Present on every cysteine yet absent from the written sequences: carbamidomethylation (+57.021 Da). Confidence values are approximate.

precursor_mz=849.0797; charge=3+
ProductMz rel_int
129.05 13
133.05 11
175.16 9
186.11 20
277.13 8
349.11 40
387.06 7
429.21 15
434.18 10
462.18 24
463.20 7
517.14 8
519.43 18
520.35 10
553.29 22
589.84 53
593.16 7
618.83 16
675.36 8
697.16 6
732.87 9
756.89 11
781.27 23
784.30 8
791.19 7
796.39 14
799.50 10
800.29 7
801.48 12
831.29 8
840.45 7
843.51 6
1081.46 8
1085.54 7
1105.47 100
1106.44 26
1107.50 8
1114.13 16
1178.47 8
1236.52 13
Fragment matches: {"175.16": "y1 +R", "349.11": "y3 +SS", "697.16": "y7", "784.30": "y8 +S", "1178.47": "y12", "589.84": "y12++", "801.48": "y16++", "1085.54": "y21++", "1114.13": "y22++ +G", "796.39": "y23+++ +C", "831.29": "b8", "781.27": "b15++", "791.19": "b24+++", "593.16": "y6-NH3", "732.87": "y15++ or b14++", "1105.47": "y22-H2O++ or y22-NH3++"}
Sequence: SACGDLNILHSAKPPSISSSSSSSR, 99%
Modified residues: only the fixed ones | Molecular formula: C103H173N33O40S | Monoisotopic mass: 2544.2238 Da | Error: -2.6 ppm | Backbone bonds with an ion: 11 of 24 | Protein match: Borealin (borr, Q9VLD6) | Protein's organism: Drosophila melanogaster | Precursor neutral mass: 2544.217 Da | Order taken from the database: S1-A2, D5-I8, H10-K13, S16-I17

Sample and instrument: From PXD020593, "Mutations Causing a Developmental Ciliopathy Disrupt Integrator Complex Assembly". Species listed for the study: Drosophila melanogaster and Homo sapiens. The sample: strain: S2. Protease: trypsin. Note that the instrument was Orbitrap Fusion. Fragments were measured at unit resolution, so match them within 0.5 m/z.